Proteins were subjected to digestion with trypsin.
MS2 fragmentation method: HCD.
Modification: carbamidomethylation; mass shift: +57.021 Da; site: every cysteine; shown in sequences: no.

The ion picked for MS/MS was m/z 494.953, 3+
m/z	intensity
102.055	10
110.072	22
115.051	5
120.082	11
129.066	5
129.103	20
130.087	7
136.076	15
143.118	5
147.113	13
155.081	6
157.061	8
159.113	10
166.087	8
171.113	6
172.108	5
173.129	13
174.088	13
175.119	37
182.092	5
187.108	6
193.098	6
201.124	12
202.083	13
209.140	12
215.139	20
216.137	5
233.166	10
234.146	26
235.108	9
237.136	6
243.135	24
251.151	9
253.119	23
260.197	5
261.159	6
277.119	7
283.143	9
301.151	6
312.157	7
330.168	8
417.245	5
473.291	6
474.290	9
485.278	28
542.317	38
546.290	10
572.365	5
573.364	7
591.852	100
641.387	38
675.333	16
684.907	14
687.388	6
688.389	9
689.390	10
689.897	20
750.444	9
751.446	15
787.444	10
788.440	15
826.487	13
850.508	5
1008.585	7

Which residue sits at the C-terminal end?
R (arginine).

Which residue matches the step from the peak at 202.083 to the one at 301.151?
The two peaks differ by 99.068; this matches valine (V), residue mass 99.068.

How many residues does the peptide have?
Residues: 13.

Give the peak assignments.
174.088 [a(2)], 175.119 [y(1)], 202.083 [b(2)], 283.143 [b(3)-H2O], 301.151 [b(3)], 542.317 [y(9)++], 591.852 [y(10)++], 641.387 [y(11)++], 684.907 [y(12)++], 826.487 [y(7)]

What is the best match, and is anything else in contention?
NSVVTRPQLVVDR
Confidence in the match: 99%
Next best: n/a

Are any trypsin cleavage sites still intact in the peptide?
There are none.